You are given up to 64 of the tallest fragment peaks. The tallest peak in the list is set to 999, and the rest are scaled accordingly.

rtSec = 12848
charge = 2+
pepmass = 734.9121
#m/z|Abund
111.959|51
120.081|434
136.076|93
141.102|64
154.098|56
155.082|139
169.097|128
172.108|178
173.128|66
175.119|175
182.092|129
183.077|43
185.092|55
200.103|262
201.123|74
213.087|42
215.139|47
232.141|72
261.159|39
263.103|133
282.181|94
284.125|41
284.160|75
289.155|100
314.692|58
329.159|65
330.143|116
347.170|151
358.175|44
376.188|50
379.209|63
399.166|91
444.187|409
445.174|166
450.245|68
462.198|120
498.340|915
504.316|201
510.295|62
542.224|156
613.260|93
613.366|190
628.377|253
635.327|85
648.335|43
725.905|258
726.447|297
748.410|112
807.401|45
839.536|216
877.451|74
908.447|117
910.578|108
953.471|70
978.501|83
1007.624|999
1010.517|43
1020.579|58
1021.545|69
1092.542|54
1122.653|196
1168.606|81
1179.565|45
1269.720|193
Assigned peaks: y9 at 1007.624, y4 at 498.340, imm F at 120.081, b4-H2O at 444.187, y6 at 726.447, b2 at 200.103, prec-H2O^2 at 725.905, y7 at 839.536, y9^2 at 504.316, y10 at 1122.653, y11 at 1269.720, y5 at 613.366, a2 at 172.108, y1 at 175.119, b4-NH3 at 445.174, b5-NH3 at 542.224, b3 at 347.170, int FD at 263.103, b2-H2O at 182.092, int PA at 169.097, b4 at 462.198, b3-NH3 at 330.143, y8 at 910.578, int PAL at 282.181, b6-NH3 at 613.260, b9-H2O at 953.471, b3-H2O at 329.159, int PA-CO at 141.102, int PALLD at 510.295, int DP-CO at 185.092, b2-NH3 at 183.077, int DP at 213.087, int DPA at 284.125
Assignment: QAFDPALLDPLLR
Certainty: firm, 99%
Modifications: none | Elemental formula: C68H109N17O19 | Monoisotopic mass: 1467.8086 Da | Mass error: +0.7 ppm | Share of listed intensity explained: 74% | Measured neutral mass: 1467.810 Da | Residues the ladder does not order: Q1-A2, P10-L12

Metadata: Protease: trypsin. Fragmentation by HCD; spectra measured on Q Exactive.